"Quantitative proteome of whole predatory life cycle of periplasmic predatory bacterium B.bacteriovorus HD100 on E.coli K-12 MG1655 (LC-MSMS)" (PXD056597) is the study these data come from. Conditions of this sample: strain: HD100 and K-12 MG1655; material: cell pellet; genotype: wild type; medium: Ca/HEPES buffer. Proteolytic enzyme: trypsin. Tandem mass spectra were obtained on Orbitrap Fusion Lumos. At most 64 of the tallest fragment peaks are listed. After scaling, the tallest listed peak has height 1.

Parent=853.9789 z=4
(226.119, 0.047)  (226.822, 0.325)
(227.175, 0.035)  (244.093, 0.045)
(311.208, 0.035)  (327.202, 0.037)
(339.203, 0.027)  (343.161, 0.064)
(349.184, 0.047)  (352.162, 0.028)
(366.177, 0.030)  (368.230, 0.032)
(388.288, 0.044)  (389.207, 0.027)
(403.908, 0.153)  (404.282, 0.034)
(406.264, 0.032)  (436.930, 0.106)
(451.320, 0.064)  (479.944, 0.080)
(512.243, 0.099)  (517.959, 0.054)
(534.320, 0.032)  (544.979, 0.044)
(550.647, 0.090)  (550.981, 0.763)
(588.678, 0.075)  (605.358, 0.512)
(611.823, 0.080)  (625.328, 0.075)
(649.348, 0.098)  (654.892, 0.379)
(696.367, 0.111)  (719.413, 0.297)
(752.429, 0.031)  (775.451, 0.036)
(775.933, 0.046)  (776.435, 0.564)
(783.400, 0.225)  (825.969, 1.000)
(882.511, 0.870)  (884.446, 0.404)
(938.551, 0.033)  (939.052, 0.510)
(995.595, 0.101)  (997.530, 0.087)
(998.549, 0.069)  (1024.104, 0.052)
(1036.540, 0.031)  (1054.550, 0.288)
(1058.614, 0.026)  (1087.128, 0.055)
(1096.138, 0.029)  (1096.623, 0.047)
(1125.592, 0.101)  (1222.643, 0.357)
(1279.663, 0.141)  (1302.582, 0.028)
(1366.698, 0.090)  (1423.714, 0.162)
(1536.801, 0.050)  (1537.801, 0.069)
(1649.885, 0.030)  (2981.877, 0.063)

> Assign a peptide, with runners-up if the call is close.
(tmtpro)-TQDQK(tmtpro)VENVIIIGSGPAGLTSAIYSSR
How sure: almost certain, 99%

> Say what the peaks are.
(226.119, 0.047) [int(GPA)]  (226.822, 0.325) [unassigned]
(227.175, 0.035) [int(II)]  (244.093, 0.045) [int(QD)]
(311.208, 0.035) [unassigned]  (327.202, 0.037) [int(NVI)]
(339.203, 0.027) [int(PAGL)]  (343.161, 0.064) [int(VEN)]
(349.184, 0.047) [y3]  (352.162, 0.028) [unassigned]
(366.177, 0.030) [unassigned]  (368.230, 0.032) [unassigned]
(388.288, 0.044) [unassigned]  (389.207, 0.027) [unassigned]
(403.908, 0.153) [unassigned]  (404.282, 0.034) [unassigned]
(406.264, 0.032) [b1]  (436.930, 0.106) [unassigned]
(451.320, 0.064) [unassigned]  (479.944, 0.080) [unassigned]
(512.243, 0.099) [y4]  (517.959, 0.054) [unassigned]
(534.320, 0.032) [b2]  (544.979, 0.044) [unassigned]
(550.647, 0.090) [unassigned]  (550.981, 0.763) [unassigned]
(588.678, 0.075) [unassigned]  (605.358, 0.512) [b5++]
(611.823, 0.080) [y12++]  (625.328, 0.075) [y5]
(649.348, 0.098) [b3]  (654.892, 0.379) [b6++]
(696.367, 0.111) [y6]  (719.413, 0.297) [b7++]
(752.429, 0.031) [unassigned]  (775.451, 0.036) [unassigned]
(775.933, 0.046) [unassigned]  (776.435, 0.564) [b8++]
(783.400, 0.225) [y7]  (825.969, 1.000) [b9++]
(882.511, 0.870) [b10++]  (884.446, 0.404) [y8]
(938.551, 0.033) [unassigned]  (939.052, 0.510) [b11++]
(995.595, 0.101) [b12++]  (997.530, 0.087) [y9]
(998.549, 0.069) [unassigned]  (1024.104, 0.052) [b13++]
(1036.540, 0.031) [y10-H2O]  (1054.550, 0.288) [y10]
(1058.614, 0.026) [b14-H2O++]  (1087.128, 0.055) [b15-H2O++]
(1096.138, 0.029) [b15++]  (1096.623, 0.047) [unassigned]
(1125.592, 0.101) [y11]  (1222.643, 0.357) [y12]
(1279.663, 0.141) [y13]  (1302.582, 0.028) [unassigned]
(1366.698, 0.090) [y14]  (1423.714, 0.162) [y15]
(1536.801, 0.050) [y16]  (1537.801, 0.069) [y16 isotope]
(1649.885, 0.030) [y17]  (2981.877, 0.063) [unassigned]

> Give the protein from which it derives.
Thioredoxin reductase (trxB, Q6MQT7), residues 2 to 28.

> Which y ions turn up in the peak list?
y3, y4, y5, y6, y7, y8, y9, y10, y11, y12, y13, y14, y15, y16 and y17.